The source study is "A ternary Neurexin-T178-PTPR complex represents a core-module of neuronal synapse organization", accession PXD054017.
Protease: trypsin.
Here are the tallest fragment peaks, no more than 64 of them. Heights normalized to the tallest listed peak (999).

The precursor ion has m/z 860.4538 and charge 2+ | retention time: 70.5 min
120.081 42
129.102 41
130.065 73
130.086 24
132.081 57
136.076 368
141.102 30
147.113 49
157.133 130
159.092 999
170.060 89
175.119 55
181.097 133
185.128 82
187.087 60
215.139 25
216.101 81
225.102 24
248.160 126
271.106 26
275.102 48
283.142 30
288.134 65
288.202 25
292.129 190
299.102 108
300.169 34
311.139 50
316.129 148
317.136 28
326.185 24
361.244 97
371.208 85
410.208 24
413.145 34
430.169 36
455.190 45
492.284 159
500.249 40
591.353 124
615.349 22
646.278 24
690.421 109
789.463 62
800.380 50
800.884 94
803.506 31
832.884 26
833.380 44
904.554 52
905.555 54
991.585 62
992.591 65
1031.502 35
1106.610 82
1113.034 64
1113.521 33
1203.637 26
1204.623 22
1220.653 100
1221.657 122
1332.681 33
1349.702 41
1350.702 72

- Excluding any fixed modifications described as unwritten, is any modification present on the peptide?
  Yes, as follows: deamidation on N6.

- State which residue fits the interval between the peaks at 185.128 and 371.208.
  Here the gap is 186.080, a match for tryptophan (W) with its residue mass of 186.079.

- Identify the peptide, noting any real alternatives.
  ALWENN(+0.98)STIVVMLTK
Estimated confidence: high

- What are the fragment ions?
  147.113 y1+; 248.160 y2+; 361.244 y3+; 492.284 y4+; 591.353 y5+; 690.421 y6+; 803.506 y7+; 904.554 y8+; 991.585 y9+; 1106.610 y10+; 1220.653 y11+; 1349.702 y12+; 185.128 b2+; 371.208 b3+; 500.249 b4+; 129.102 y1-H2O+; 130.086 y1-NH3+; 1203.637 y11-NH3+; 1332.681 y12-NH3+; 157.133 a2+; 215.139 internal TI; 288.134 internal WE-CO; 300.169 internal LW; 316.129 internal WE; 430.169 internal WEN; 159.092 immonium W; 905.555 y8+ 13C; 992.591 y9+ 13C; 1221.657 y11+ 13C

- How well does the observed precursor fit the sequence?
  The m/z calculates to 860.4529, so the error is +1.0 ppm.